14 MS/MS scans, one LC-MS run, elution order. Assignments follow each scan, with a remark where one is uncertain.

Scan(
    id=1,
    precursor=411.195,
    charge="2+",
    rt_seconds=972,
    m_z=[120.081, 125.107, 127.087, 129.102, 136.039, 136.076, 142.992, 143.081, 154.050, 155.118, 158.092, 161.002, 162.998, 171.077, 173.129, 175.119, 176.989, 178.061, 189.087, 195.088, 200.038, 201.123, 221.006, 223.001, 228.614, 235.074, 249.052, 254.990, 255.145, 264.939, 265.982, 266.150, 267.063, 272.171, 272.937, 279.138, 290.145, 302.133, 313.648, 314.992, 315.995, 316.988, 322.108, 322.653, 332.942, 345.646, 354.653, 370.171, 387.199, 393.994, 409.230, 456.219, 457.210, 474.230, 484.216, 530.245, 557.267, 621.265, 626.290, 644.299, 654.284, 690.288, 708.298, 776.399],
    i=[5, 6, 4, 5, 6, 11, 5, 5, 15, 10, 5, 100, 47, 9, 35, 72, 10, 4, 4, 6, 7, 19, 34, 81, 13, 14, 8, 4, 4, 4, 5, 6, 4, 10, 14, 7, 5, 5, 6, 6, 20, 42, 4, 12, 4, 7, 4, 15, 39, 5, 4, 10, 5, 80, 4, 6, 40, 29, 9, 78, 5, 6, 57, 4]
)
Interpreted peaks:
mz,ion
158.092,y(1)-17
173.129,a(2)
175.119,y(1)
201.123,b(2)
228.614,y(4)-18^2+
290.145,y(2)
302.133,y(5)-18^2+
322.108,int SM[+15.9949]S
322.653,y(6)-64^2+
345.646,y(6)-18^2+
354.653,y(6)^2+
370.171,y(3)-17
387.199,y(3)
456.219,y(4)-18
474.230,y(4)
557.267,y(5)-64
621.265,y(5)
644.299,y(6)-64
690.288,y(6)-18
708.298,y(6)
Hits:
1. LSM[+15.9949]SPDR [98%]
Modified residues: oxidation on M3
Theoretical neutral mass: 820.3749 Da
Matched intensity: 48%
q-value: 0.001
Taxon: Salpingoeca rosetta
Order not shown by the fragments: none

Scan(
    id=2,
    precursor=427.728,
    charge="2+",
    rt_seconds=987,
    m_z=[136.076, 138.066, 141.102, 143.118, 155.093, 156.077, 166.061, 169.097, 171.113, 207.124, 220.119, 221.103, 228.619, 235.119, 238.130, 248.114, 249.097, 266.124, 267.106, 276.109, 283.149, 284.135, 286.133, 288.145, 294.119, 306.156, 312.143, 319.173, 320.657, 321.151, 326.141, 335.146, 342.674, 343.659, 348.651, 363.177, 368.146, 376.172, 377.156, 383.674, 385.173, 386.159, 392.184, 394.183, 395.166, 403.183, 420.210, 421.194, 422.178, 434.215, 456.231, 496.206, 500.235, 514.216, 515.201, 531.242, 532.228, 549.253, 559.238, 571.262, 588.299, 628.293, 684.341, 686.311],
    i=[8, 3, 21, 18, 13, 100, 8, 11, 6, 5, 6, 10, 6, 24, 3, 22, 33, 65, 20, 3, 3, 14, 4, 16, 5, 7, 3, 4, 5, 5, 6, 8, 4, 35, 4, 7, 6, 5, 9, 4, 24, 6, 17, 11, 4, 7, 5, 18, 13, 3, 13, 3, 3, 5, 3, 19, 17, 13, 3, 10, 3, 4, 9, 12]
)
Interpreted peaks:
mz,ion
143.118,a(2)
171.113,b(2)
228.619,y(4)^2+
286.133,y(5)^2+
319.173,y(3)
342.674,y(6)^2+
456.231,y(4)
571.262,y(5)
684.341,y(6)
Hits:
1. AVLDHSGR [55%]

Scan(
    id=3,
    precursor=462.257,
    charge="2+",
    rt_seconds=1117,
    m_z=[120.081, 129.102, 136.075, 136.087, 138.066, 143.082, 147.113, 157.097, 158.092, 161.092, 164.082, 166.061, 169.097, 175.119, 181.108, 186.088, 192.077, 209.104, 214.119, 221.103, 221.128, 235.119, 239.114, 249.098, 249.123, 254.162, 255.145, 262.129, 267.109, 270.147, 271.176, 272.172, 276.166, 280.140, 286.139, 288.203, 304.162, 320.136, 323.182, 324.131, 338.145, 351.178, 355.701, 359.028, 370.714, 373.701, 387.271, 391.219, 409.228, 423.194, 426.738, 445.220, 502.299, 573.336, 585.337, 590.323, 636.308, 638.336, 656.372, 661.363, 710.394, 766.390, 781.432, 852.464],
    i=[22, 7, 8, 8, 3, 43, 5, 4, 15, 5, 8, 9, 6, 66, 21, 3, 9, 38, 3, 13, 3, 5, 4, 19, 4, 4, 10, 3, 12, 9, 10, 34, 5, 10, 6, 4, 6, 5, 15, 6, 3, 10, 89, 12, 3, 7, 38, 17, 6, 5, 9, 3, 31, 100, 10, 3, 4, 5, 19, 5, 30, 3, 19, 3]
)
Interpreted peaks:
mz,ion
143.082,b(2)
158.092,y(1)-17
175.119,y(1)
181.108,int AH-28
209.104,int AH
214.119,b(3)
271.176,y(2)-17
280.140,int AAH
286.139,int ADV
288.203,y(2)
323.182,a(4)
324.131,int HAD
351.178,b(4)
355.701,y(6)^2+
387.271,y(3)
391.219,y(7)^2+
426.738,y(8)^2+
502.299,y(4)
573.336,y(5)
636.308,b(7)
710.394,y(6)
781.432,y(7)
852.464,y(8)
Hits:
1. AAAHADVIR [99%]
Modified residues: none
Theoretical neutral mass: 922.4985 Da
Matched intensity: 65%
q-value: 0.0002
Taxon: Salpingoeca rosetta
Order not shown by the fragments: none

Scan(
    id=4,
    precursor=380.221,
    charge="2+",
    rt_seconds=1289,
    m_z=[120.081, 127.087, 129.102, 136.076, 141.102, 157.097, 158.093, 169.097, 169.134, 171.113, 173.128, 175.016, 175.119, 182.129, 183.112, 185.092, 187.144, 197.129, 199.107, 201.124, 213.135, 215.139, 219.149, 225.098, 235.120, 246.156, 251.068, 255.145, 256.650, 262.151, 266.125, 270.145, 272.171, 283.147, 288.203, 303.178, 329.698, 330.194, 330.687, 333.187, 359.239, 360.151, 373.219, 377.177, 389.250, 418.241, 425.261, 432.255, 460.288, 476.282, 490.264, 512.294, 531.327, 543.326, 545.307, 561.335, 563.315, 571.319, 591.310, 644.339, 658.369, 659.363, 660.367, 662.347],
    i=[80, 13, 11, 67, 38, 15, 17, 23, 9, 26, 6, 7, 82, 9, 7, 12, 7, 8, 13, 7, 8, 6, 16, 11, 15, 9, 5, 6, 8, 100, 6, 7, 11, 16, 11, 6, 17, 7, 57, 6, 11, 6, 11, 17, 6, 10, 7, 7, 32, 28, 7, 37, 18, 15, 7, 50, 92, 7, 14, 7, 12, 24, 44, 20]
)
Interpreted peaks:
mz,ion
158.093,y(1)-17
169.134,a(2)
175.119,y(1)
197.129,b(2)
288.203,y(2)
330.687,y(6)^2+
389.250,y(3)
476.282,y(4)
545.307,y(5)-18
563.315,y(5)
660.367,y(6)
Hits:
1. VPSSTLR [95%]
Modified residues: none
Theoretical neutral mass: 758.4287 Da
Matched intensity: 28%
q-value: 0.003
Taxon: Salpingoeca rosetta
Order not shown by the fragments: none

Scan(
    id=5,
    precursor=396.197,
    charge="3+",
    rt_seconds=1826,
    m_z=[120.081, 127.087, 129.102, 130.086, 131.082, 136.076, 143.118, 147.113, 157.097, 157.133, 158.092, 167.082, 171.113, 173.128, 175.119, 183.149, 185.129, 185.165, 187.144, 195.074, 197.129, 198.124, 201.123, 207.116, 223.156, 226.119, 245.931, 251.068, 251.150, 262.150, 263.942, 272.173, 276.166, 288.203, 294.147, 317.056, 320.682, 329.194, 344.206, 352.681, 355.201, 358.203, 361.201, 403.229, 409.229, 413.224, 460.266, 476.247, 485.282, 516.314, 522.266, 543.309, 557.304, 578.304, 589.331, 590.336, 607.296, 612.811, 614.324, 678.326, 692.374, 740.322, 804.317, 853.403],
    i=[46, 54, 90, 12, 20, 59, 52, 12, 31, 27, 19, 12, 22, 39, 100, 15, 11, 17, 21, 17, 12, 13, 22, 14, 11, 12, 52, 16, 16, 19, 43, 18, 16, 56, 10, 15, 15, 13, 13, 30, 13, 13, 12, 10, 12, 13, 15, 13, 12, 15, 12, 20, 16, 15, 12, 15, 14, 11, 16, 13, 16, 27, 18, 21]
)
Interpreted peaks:
mz,ion
129.102,y(1)-18
130.086,y(1)-17
143.118,a(2)
147.113,y(1)
171.113,b(2)
294.147,y(2)
740.322,y(6)-64
804.317,y(6)
853.403,y(7)-64
Hits:
1. IGVLDEEHM[+15.9949]K [45%]

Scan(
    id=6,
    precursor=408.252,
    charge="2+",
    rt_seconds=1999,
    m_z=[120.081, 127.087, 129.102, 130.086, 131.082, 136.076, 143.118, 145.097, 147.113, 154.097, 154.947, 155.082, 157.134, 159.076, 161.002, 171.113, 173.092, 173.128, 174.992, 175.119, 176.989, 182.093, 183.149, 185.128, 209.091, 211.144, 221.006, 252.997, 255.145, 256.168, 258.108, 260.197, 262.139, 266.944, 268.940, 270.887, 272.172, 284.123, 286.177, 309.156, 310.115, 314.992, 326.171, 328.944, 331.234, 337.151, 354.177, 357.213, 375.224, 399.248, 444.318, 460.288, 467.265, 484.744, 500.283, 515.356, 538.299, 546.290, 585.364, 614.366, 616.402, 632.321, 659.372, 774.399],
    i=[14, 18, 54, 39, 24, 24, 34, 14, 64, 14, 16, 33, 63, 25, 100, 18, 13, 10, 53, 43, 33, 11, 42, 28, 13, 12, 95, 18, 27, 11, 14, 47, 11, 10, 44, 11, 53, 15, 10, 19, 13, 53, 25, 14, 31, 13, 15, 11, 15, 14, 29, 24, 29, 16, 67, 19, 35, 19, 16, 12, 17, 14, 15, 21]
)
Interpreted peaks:
mz,ion
129.102,y(1)-18
130.086,y(1)-17
147.113,y(1)
182.093,b(2)-18
256.168,int ALA
260.197,y(2)
284.123,b(3)-17
286.177,int TAL
331.234,y(3)
354.177,b(4)-18
357.213,int ATAL
399.248,precursor-18^2+
444.318,y(4)
467.265,b(5)-18
515.356,y(5)
538.299,b(6)-18
616.402,y(6)
Hits:
1. QATALALK [98%]
Modified residues: none
Theoretical neutral mass: 814.4913 Da
Matched intensity: 26%
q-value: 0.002
Taxon: Salpingoeca rosetta
Order not shown by the fragments: Q1-A2

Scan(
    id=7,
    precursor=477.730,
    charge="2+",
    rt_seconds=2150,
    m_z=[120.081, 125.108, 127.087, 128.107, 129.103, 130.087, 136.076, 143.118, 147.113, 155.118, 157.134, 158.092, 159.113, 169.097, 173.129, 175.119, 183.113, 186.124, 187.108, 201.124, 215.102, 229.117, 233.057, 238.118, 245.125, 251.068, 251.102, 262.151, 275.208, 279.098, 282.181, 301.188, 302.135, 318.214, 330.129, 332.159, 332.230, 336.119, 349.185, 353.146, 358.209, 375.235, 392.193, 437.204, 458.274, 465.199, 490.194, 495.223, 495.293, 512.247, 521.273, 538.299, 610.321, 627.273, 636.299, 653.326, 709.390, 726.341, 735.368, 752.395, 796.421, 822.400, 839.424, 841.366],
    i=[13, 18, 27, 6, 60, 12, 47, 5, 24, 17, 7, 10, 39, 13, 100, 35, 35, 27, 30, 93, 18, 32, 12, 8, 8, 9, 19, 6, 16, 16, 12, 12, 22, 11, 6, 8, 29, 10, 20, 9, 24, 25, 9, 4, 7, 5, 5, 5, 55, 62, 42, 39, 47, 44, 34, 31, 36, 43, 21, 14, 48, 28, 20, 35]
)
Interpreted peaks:
mz,ion
136.076,Y immonium
158.092,y(1)-17
175.119,y(1)
201.124,a(2)
229.117,b(2)
245.125,y(2)-17
262.151,y(2)
330.129,int DVD
332.159,y(3)-17
349.185,y(3)
465.199,int VDYS
495.223,y(4)-17
512.247,y(4)
627.273,y(5)
726.341,y(6)
841.366,y(7)
Hits:
1. LDVDYSSR [99%]
Modified residues: none
Theoretical neutral mass: 953.4454 Da
Matched intensity: 29%
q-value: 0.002
Taxon: Salpingoeca rosetta
Order not shown by the fragments: none

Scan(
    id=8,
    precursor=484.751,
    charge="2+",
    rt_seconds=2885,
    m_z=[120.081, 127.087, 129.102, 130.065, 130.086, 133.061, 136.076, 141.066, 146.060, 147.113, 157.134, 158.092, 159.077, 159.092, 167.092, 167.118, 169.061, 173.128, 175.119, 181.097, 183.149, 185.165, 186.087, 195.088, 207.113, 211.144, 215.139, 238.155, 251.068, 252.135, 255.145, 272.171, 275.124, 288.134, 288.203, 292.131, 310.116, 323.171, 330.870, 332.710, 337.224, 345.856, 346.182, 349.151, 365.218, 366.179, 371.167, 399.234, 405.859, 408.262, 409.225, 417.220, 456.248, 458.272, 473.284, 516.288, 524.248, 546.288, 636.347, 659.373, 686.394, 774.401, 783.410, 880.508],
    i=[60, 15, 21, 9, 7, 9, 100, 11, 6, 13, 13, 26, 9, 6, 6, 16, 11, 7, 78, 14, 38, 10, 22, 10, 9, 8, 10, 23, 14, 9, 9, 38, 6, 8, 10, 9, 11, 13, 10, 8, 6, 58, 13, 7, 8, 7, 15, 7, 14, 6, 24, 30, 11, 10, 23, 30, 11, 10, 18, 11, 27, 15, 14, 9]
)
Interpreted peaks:
mz,ion
120.081,F immonium
136.076,Y immonium
158.092,a(2)
169.061,b(2)-17
175.119,y(1)
186.087,b(2)
288.203,y(2)
349.151,int YNA
473.284,y(4)
636.347,y(5)
783.410,y(6)
Hits:
1. ANFYNALR [80%]

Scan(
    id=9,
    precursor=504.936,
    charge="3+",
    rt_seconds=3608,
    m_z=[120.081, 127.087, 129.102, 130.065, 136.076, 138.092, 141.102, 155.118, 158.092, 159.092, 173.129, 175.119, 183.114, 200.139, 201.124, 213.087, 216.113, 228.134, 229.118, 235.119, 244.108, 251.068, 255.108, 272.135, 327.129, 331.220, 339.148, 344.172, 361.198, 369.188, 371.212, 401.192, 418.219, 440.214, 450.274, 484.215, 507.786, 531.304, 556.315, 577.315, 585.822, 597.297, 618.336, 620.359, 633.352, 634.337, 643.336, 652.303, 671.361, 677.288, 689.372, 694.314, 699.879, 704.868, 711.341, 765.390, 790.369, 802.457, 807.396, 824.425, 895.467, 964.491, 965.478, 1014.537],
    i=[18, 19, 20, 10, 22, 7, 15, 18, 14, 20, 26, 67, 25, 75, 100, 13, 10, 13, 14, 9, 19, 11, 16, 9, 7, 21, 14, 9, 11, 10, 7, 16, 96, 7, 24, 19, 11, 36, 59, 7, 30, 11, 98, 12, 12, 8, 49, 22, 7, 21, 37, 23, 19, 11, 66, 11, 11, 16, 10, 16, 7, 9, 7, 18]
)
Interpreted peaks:
mz,ion
158.092,y(1)-17
159.092,W immonium
173.129,int SI-28
175.119,y(1)
183.114,int SI-18
200.139,a(2)
201.124,int SI
213.087,int PD
216.113,int GW-28
228.134,b(2)
229.118,int LD
244.108,int GW
272.135,int DR
344.172,y(2)-17
361.198,y(2)
369.188,int DRP
401.192,y(3)-17
418.219,y(3)
484.215,int DRPD
531.304,y(4)
577.315,y(10)-17^2+
585.822,y(10)^2+
618.336,y(5)
634.337,y(11)-18^2+
643.336,y(11)^2+
671.361,y(6)-18
689.372,y(6)
694.314,b(6)-17
699.879,y(12)^2+
711.341,b(6)
802.457,y(7)
807.396,b(7)-17
824.425,b(7)
895.467,b(8)
964.491,b(9)-18
1014.537,y(9)
Hits:
1. NLDRPDIASIGWR [99%]
Modified residues: none
Theoretical neutral mass: 1511.7845 Da
Matched intensity: 70%
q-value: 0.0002
Taxon: Salpingoeca rosetta
Order not shown by the fragments: P5-D6

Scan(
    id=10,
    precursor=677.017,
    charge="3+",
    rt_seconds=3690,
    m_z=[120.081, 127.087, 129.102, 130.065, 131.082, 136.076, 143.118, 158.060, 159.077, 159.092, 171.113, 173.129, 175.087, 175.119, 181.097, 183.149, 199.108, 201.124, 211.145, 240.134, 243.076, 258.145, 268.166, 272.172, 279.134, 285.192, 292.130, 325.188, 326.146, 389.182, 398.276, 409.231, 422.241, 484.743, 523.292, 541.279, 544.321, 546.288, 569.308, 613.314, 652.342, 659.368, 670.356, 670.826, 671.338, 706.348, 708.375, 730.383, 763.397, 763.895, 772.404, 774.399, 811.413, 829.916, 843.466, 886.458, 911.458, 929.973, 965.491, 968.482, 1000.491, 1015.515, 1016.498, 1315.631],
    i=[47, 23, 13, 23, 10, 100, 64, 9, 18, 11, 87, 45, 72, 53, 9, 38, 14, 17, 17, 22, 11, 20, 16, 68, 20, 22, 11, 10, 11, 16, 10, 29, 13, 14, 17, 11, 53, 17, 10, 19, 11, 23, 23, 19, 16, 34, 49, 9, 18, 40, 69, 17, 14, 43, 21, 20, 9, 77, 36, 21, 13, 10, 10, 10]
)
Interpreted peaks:
mz,ion
120.081,F immonium
131.082,int AS-28
143.118,a(2)
159.077,int AS
171.113,b(2)
173.129,int SI-28
175.119,y(1)
201.124,int SI
240.134,b(3)-18
258.145,b(3)
422.241,y(7)^2+
544.321,y(4)
671.338,precursor-17^3+
708.375,y(12)^2+
730.383,y(6)
763.397,y(13)-18^2+
763.895,y(13)-17^2+
772.404,y(13)^2+
829.916,y(14)^2+
843.466,y(7)
886.458,y(15)^2+
929.973,y(16)^2+
965.491,y(17)^2+
1015.515,y(9)
Hits:
1. VASIDQPFRGDLADLQQR [90%]
Modified residues: none
Theoretical neutral mass: 2028.0389 Da
Matched intensity: 50%
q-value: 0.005
Taxon: Salpingoeca rosetta
Order not shown by the fragments: P7-R9, G10-D11, A13-D14, L15-Q17

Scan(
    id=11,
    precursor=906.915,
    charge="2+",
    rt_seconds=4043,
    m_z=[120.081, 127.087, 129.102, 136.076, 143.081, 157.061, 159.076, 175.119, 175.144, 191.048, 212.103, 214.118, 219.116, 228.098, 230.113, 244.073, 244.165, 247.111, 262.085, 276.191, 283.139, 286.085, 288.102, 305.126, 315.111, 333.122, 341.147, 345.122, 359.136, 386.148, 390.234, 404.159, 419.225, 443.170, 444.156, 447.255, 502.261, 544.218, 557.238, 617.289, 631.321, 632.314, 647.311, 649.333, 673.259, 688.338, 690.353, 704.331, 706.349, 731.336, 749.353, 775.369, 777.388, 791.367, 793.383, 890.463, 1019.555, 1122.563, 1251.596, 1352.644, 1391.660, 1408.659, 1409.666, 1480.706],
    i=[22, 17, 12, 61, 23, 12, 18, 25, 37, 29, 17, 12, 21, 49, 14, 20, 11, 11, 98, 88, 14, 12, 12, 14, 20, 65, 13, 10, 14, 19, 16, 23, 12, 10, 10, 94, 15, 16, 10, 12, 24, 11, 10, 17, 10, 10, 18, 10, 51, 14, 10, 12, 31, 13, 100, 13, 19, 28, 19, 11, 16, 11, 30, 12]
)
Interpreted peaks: nothing assigned
Hits: none found

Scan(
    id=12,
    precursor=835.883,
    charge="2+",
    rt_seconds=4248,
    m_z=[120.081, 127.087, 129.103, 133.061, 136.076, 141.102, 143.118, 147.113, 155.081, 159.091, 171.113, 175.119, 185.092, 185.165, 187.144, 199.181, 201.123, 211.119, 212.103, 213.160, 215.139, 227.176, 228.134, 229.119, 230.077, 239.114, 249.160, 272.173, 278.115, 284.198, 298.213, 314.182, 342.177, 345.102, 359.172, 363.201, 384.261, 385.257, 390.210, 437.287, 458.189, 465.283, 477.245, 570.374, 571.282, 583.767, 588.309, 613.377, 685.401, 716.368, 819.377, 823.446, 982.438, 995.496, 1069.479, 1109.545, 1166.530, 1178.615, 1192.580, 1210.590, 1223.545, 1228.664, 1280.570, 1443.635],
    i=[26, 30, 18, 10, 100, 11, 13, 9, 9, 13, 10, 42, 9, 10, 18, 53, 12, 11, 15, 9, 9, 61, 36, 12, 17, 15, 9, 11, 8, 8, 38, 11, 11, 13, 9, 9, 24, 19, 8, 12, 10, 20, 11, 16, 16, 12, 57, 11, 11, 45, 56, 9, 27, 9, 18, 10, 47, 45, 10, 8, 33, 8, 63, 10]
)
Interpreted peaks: nothing assigned
Hits: no peptide assigned

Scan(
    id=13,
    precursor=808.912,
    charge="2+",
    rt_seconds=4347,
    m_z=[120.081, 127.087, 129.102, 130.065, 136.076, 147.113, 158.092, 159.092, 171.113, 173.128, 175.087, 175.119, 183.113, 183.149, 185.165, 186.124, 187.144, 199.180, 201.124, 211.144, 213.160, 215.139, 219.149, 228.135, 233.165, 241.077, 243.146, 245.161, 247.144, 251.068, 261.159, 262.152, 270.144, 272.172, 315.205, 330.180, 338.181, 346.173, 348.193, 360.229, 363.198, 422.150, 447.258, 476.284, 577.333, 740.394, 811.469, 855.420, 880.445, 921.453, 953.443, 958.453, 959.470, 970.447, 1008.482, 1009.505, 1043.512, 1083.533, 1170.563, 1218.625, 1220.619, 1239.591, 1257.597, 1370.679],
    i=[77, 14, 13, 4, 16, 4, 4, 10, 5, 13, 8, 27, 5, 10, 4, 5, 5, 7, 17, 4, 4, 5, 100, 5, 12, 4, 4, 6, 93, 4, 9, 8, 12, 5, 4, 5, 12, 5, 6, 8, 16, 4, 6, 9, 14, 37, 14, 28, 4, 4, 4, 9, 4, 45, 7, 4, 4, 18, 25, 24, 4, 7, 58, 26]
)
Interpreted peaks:
mz,ion
120.081,F immonium
136.076,Y immonium
158.092,y(1)-17
173.128,int LS-28
175.119,y(1)
183.113,int LS-18
187.144,int TI-28
201.124,int LS
215.139,int TI
219.149,a(2)
233.165,int FL-28
247.144,b(2)
261.159,int FL
262.152,y(2)
330.180,int FLS-18
346.173,y(3)-17
348.193,int FLS
360.229,b(3)
363.198,y(3)
447.258,b(4)
476.284,y(4)
577.333,y(5)
740.394,y(6)
855.420,y(7)
970.447,y(8)
1083.533,y(9)
1170.563,y(10)
1239.591,y(11)-18
1257.597,y(11)
1370.679,y(12)
Hits:
1. VFLSSLDDYTITSR [99%]
Modified residues: none
Theoretical neutral mass: 1615.8094 Da
Matched intensity: 75%
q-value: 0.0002
Taxon: Salpingoeca rosetta
Order not shown by the fragments: V1-F2

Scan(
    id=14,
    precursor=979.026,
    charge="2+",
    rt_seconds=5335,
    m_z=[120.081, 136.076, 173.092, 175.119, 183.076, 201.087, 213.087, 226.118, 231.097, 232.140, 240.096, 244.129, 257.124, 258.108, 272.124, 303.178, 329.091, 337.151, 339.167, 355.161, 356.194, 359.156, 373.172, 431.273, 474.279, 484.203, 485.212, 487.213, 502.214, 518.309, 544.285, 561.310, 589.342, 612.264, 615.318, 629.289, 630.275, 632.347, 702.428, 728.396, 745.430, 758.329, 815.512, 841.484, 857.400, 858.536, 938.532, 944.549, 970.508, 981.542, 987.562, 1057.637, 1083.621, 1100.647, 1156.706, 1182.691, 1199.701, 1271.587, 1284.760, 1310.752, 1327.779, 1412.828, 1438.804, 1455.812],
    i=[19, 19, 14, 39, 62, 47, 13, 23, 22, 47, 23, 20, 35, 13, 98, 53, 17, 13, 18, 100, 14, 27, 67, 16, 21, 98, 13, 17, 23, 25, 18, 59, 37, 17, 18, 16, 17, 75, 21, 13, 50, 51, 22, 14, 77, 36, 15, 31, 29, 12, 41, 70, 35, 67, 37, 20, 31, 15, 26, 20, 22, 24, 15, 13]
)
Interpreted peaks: nothing assigned
Hits: no confident match

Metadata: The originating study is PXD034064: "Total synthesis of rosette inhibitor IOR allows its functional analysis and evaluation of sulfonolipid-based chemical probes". Enzyme used for proteolysis: trypsin.